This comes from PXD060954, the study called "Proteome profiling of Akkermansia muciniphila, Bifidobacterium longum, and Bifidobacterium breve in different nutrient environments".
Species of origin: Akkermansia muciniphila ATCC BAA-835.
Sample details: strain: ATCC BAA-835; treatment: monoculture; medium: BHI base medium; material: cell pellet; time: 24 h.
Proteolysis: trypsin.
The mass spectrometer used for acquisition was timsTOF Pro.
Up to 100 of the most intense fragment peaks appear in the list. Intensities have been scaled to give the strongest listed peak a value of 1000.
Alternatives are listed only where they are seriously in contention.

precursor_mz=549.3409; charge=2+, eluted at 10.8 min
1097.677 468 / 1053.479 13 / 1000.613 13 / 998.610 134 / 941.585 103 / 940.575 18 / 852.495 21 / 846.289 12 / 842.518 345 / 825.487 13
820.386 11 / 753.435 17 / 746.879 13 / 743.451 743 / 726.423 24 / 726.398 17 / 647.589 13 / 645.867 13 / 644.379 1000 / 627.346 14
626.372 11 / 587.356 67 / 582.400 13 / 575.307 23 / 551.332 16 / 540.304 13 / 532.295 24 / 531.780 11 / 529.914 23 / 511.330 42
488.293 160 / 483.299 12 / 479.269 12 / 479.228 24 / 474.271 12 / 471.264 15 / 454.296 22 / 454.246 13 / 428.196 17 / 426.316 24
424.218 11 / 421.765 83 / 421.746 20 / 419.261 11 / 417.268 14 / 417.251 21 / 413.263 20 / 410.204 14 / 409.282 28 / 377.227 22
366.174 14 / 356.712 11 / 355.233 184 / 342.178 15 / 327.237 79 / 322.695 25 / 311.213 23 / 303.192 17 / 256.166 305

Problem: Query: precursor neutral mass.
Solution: M = (m/z − 1.00728) × 2 = 1096.667 Da.

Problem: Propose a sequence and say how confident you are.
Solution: VGVVVGVANKR
P(correct): 99%
Close rivals: none close

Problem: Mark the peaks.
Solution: [(644.379, "y6"), (743.451, "y7"), (1097.677, "prec"), (842.518, "y8"), (256.166, "b3"), (355.233, "b4"), (488.293, "y4"), (998.610, "y10"), (941.585, "y9"), (421.765, "y8^2+"), (327.237, "a4"), (587.356, "y5"), (511.330, "b6"), (322.695, "y6^2+"), (726.423, "y7-NH3"), (454.296, "b5"), (417.251, "y3"), (342.178, "int. GVAN"), (471.264, "y4-NH3"), (627.346, "y6-NH3"), (825.487, "y8-NH3")]